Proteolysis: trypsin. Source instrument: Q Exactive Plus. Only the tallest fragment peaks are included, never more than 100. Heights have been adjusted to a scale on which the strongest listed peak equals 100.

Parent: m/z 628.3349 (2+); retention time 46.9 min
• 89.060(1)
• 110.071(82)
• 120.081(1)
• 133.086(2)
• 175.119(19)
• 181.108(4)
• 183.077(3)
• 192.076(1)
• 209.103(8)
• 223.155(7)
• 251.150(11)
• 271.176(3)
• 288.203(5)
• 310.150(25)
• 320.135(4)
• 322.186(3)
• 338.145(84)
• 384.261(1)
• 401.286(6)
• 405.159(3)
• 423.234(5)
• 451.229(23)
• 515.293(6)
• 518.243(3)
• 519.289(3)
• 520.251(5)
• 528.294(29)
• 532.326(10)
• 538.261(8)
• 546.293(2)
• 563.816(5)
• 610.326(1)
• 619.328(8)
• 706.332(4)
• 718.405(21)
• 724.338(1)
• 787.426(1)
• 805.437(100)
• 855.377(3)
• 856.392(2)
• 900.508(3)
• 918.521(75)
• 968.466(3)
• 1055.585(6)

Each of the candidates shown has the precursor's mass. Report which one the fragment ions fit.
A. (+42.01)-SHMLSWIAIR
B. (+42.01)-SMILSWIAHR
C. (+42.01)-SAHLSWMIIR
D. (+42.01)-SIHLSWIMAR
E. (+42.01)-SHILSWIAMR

Which one? C, (+42.01)-SAHLSWMIIR. The b and y ion matches total 4 for A, 2 for B, 16 for C, 2 for D and 2 for E.

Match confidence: confident, 99%
Assigned peaks:
ion	m/z
H immonium	110.071
y1	175.119
internal-AH-CO	181.108
b2-H2O	183.077
internal-AH	209.103
internal-HL-CO	223.155
internal-HL	251.150
y2-NH3	271.176
y2	288.203
a3	310.150
b3-H2O	320.135
internal-AHL	322.186
b3	338.145
y3-NH3	384.261
y3	401.286
internal-SWM	405.159
a4	423.234
b4	451.229
internal-LSWM	518.243
y8-H2O²⁺	519.289
b5-H2O	520.251
y8²⁺	528.294
y4	532.326
b5	538.261
y9²⁺	563.816
prec-H2O²⁺	619.328
b6-H2O	706.332
y5	718.405
b6	724.338
y6-H2O	787.426
y6	805.437
b7	855.377
y7-H2O	900.508
y7	918.521
b8	968.466
y8	1055.585